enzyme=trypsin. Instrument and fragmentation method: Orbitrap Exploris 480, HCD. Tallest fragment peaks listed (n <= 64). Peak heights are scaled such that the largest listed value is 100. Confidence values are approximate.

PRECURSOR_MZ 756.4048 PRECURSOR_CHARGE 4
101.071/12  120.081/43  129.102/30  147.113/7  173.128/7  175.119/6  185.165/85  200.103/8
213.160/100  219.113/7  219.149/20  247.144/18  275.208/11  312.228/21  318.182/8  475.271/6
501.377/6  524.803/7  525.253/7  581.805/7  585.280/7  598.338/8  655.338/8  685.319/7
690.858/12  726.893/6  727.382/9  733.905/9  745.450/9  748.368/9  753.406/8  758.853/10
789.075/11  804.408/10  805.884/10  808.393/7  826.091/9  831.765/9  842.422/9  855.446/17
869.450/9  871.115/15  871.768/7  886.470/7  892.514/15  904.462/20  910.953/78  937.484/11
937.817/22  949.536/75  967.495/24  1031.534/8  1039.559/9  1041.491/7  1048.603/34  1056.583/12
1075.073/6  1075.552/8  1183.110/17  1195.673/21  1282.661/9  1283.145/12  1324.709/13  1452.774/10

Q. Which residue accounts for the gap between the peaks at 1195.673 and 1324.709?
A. gap=129.036; residue=glutamate (E); residue mass=129.043

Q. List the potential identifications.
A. VLVFAQGDAAKAAQEAGAEFVGFEDLIKK
Certainty: almost certain, 99%

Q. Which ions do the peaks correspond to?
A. 101.071 (imm. Q), 120.081 (imm. F), 129.102 (y(1)-H2O), 147.113 (y(1)), 185.165 (a(2)), 200.103 (int. AQ), 213.160 (b(2)), 219.113 (int. FA), 219.149 (int. VF-CO), 247.144 (int. VF), 275.208 (y(2)), 312.228 (b(3)), 318.182 (int. VFA), 475.271 (y(8) 2+), 501.377 (y(4)), 524.803 (y(9) 2+), 598.338 (y(10) 2+), 726.893 (y(13) 2+), 745.450 (y(6)), 753.406 (y(14)-H2O 2+), 789.075 (y(23) 3+), 831.765 (y(24) 3+), 855.446 (y(25) 3+), 892.514 (y(7)), 904.462 (y(26) 3+), 937.484 (y(27) 3+), 937.817 (y(27) 3+ M+1), 949.536 (y(8)), 1048.603 (y(9)), 1183.110 (y(23) 2+), 1195.673 (y(10)), 1282.661 (y(25) 2+), 1324.709 (y(11)), 1452.774 (y(13))

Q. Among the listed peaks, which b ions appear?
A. b2 and b3.

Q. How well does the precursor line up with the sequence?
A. The calculated m/z comes out at 756.4026, for an error of +3.0 ppm.

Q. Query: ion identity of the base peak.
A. The identity of the m/z 213.160 peak is b(2): the first 2 residues (VL), charge 1+.

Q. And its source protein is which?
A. Large ribosomal subunit protein uL1 (rplA, B2UQY5), residues 76 to 104.